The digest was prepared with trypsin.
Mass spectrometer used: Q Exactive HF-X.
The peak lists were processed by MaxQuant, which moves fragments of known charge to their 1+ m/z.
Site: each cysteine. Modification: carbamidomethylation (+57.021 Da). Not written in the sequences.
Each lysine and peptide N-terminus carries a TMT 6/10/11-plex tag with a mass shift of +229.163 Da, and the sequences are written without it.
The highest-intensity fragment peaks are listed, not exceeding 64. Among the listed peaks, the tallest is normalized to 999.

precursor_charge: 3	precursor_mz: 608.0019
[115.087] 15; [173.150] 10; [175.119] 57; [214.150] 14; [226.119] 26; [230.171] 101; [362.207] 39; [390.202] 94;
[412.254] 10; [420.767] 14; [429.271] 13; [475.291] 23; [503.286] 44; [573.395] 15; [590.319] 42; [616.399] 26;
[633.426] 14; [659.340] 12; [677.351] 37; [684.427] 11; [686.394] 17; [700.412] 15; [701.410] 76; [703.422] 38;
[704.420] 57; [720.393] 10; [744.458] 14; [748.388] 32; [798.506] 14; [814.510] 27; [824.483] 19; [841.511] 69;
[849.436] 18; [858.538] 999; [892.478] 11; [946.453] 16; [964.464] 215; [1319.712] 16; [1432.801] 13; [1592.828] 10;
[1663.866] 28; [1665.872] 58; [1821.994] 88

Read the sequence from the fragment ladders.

The 3+ precursor ion, m/z 608.0019, has neutral mass 1820.984 Da.

y series read C-terminus first; origin at water plus a proton (19.018):
y1 175.119: +156.101 = R
y3 633.426: +458.307 = perhaps K(+229.16) + T (order unknown)
y5 858.538: +225.112 = perhaps P + Q (order unknown)
y(n) 1319.712: +461.174 = an open gap
y(n) 1432.801: +113.089 = L/I
Delta mass, final y ion to intact peptide (MH+): 389.19 = C(+57.02) with the terminal +229.16

Start at 1.007 (a proton) and follow the b series from the N-terminus:
b1 390.202: +389.195 = C(+57.02) with the terminal +229.16
b2 503.286: +113.084 = L/I
b3 590.319: +87.033 = S
b4 677.351: +87.032 = S
b5 748.388: +71.037 = A
b6 849.436: +101.048 = T
b7 964.464: +115.028 = D

Together the steps give CLSSATD(225.112 Da)(458.307 Da)R, with each open stretch written as its mass. L stands for leucine or isoleucine, which have the same mass.

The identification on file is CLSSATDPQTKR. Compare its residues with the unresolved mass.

225.112 Da is PQ, whose residues add up to 225.111.
458.307 Da is TK[+229.1629], whose residues add up to 458.306.
Peptide mass: 1820.982 Da (calculated).

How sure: 99%
Peak identities: y1 (175.12), y3 (633.43), y5 (858.54), y10 (1319.71), y11 (1432.80), b1 (390.20), b2 (503.29), b3 (590.32), b4 (677.35), b5 (748.39), b6 (849.44), b7 (964.46), y3-NH3 (616.40), y4-NH3 (744.46), y5-NH3 (841.51), y5-H2O++ (420.77), b4-H2O (659.34), b7-H2O (946.45), a1 (362.21), a2 (475.29), a5 (720.39), parent (1821.99), int(PQ) (226.12), int(PQTK) (684.43), intact tag (230.17)